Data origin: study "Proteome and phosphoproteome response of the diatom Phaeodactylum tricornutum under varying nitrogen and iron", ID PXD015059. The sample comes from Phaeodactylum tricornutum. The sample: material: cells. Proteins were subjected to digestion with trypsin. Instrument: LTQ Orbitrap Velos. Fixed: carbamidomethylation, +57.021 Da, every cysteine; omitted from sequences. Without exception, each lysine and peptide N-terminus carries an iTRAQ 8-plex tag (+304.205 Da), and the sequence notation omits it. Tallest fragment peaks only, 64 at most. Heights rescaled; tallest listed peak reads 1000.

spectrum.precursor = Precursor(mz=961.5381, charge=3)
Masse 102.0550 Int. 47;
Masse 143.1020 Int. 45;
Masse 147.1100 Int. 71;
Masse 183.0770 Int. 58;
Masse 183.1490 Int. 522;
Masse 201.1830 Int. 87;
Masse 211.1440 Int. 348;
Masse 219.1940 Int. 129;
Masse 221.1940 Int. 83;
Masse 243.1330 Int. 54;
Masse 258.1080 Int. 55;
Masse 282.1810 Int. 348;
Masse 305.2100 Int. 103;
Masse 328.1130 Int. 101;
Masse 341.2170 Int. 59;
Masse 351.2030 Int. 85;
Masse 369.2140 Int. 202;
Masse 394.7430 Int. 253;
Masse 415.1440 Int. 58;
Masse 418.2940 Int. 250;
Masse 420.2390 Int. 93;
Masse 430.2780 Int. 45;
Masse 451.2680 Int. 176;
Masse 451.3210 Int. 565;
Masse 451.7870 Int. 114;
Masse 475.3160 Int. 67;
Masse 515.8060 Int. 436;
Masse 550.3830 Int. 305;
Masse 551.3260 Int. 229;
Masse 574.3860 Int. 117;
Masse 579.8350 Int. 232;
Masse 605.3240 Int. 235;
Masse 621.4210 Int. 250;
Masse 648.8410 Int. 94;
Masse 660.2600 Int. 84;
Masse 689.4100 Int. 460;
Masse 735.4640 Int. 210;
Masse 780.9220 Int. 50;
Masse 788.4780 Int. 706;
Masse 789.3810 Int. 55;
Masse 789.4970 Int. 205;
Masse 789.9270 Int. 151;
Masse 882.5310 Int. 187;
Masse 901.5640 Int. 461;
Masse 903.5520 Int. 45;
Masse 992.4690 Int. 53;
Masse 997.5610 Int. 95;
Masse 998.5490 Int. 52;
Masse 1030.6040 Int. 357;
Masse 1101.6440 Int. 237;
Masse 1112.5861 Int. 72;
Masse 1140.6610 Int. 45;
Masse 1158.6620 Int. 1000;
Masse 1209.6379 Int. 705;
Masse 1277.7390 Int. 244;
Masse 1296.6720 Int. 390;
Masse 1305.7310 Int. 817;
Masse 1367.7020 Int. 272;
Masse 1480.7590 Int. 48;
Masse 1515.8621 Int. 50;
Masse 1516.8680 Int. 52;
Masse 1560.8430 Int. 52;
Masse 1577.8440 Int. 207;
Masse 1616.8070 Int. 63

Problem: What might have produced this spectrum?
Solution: LGVDVIEAGFPIASPDDFNAVK
How sure: probable

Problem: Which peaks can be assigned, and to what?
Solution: [(451.3210, "y1"), (550.3830, "y2"), (621.4210, "y3"), (735.4640, "y4"), (882.5310, "y5"), (997.5610, "y6"), (1112.5861, "y7"), (1209.6379, "y8"), (605.3240, "y8 2+"), (1296.6720, "y9"), (648.8410, "y9 2+"), (1367.7020, "y10"), (1577.8440, "y12"), (418.2940, "b1"), (475.3160, "b2"), (574.3860, "b3"), (689.4100, "b4"), (788.4780, "b5"), (901.5640, "b6"), (1030.6040, "b7"), (1101.6440, "b8"), (1158.6620, "b9"), (1305.7310, "b10"), (1515.8621, "b12"), (1140.6610, "b9-H2O"), (1277.7390, "a10"), (183.1490, "int(PI-CO)"), (211.1440, "int(PI)"), (243.1330, "int(IE)"), (258.1080, "int(EAG)"), (282.1810, "int(PIA)"), (328.1130, "int(PDD)"), (369.2140, "int(PIAS)"), (415.1440, "int(SPDD)"), (660.2600, "int(PDDFNA)"), (102.0550, "immonium E"), (305.2100, "tag ion"), (1516.8680, "b12 isotope")]